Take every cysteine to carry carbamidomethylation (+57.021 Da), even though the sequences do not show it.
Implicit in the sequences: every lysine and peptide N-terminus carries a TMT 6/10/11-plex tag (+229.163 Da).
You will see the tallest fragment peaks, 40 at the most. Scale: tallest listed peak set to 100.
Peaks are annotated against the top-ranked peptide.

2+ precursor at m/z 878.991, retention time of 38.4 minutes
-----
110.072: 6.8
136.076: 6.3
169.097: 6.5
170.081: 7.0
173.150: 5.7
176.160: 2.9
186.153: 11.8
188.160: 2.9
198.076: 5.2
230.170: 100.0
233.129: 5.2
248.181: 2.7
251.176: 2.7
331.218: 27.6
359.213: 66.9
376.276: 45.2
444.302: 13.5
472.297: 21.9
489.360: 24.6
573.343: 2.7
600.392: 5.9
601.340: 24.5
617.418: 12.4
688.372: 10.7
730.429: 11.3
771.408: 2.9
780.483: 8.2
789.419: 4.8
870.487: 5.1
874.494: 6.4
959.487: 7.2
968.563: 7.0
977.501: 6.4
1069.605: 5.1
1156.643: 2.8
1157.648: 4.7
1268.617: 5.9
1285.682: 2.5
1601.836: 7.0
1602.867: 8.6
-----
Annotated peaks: 136.076 Y immonium, 230.170 intact tag, 331.218 a1, 359.213 b1, 376.276 y1, 444.302 a2, 472.297 b2, 489.360 y2, 573.343 a3, 600.392 y3-NH3, 601.340 b3, 617.418 y3, 688.372 b4, 771.408 b5-H2O, 780.483 y4, 789.419 b5, 959.487 b7-H2O, 968.563 y6, 977.501 b7, 1069.605 y7, 1156.643 y8, 1268.617 b9, 1285.682 y9
Peptide call: EIESTSTYQLK
Confidence: 99%
Next best: n/a
Modified residues: only the fixed ones
Molecular formula: C72[13C]8H131N15[15N]2O26
Matched intensity: 80%
Bonds covered: 9 of 10
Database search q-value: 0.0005
Stretches of unproven order: S6-T7

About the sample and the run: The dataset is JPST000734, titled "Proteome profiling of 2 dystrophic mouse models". In terms of species, the sample is from Mus musculus. Sample details: strain: C57BL/6 background; material: tibialis anterior muscle; health: mixed: healthy and Duchenne muscular dystrophy models; time: 80 weeks of age; multiplexed genotypes: wild type, mdx, mdx52 (3 mice each); fraction: IEF fraction 48. Digestion was done with trypsin. Peptides were fragmented with HCD and the spectra were recorded on Q Exactive.